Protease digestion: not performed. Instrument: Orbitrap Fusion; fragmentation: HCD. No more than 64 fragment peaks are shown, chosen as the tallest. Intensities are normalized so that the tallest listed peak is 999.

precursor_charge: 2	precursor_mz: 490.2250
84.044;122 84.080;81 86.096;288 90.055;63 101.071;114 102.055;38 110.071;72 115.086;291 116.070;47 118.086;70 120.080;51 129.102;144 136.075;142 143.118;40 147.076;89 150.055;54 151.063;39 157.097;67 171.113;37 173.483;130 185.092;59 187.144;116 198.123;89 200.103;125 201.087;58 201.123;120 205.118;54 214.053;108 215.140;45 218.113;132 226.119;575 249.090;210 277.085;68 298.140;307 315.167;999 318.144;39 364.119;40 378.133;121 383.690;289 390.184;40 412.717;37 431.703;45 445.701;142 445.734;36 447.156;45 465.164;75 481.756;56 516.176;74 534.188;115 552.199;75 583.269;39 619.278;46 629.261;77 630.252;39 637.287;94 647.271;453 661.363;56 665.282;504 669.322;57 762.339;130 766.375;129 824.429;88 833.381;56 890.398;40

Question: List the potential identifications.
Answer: TM[Oxidation]ESSIPQA (high)

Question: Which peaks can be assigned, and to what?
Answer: imm E-H2O at 84.044 | imm L/I at 86.096 | y1 at 90.055 | imm Q at 101.071 | imm E at 102.055 | b2-CH4SO at 185.092 | internal PQ-CO at 198.123 | y2-H2O at 200.103 | y2-NH3 at 201.087 | internal SI at 201.123 | y2 at 218.113 | internal PQ at 226.119 | b2 at 249.090 | internal M[Oxidation]E at 277.085 | y3-NH3 at 298.140 | y3 at 315.167 | internal M[Oxidation]ES at 364.119 | b3 at 378.133 | b4-H2O at 447.156 | b4 at 465.164 | b5-H2O at 534.188 | b5 at 552.199 | a6 at 637.287 | b6-H2O at 647.271 | b6 at 665.282 | b7 at 762.339 | b8 at 890.398

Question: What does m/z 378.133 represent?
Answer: Ion b3 is the peak at m/z 378.133: the first 3 residues (TME), charge 1+.

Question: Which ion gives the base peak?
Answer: Peak m/z 315.167 -> y3: the last 3 residues (PQA), charge 1+.

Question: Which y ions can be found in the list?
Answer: y1, y2 and y3.

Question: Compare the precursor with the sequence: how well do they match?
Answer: Theoretical m/z = 490.2237, thus error = +2.7 ppm.